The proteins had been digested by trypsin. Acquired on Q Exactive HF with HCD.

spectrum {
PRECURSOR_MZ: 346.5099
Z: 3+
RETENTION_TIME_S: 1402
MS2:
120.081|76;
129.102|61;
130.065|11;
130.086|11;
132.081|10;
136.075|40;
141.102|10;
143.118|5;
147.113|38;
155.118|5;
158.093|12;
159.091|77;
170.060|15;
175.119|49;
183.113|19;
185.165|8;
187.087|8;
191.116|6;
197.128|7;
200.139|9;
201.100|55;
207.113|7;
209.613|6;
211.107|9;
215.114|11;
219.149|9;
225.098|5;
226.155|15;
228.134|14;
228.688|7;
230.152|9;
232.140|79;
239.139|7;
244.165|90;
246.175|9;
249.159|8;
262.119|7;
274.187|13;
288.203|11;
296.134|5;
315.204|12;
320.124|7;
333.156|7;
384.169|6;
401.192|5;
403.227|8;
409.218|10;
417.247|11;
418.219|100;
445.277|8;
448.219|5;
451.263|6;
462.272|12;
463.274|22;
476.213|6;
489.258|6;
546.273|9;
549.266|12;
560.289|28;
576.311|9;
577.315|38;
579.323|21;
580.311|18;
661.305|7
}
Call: TKFN[Deamidated]GAWGR
Chance of being right: 0.98
Other contenders: none in contention
Molecular formula: C47H68N14O13 | Calculated mass: 1036.5090 Da | Share of listed intensity explained: 43% | Cleavages seen: 7 of 8 | Neutral mass: 1036.508 Da | Order not fixed by the main ion series: T1-K2
Peak identities: y1 at 175.119; y2 at 232.140; y3 at 418.219; y3++ at 209.613; y4 at 489.258; y5 at 546.273; y6 at 661.305; b2 at 230.152; b5 at 549.266; y1-NH3 at 158.093; y2-NH3 at 215.114; y3-NH3 at 401.192; y3-NH3++ at 201.100; internal FN[Deamidated]G at 320.124; internal KFN[Deamidated]G at 448.219; imm F at 120.081; imm W at 159.091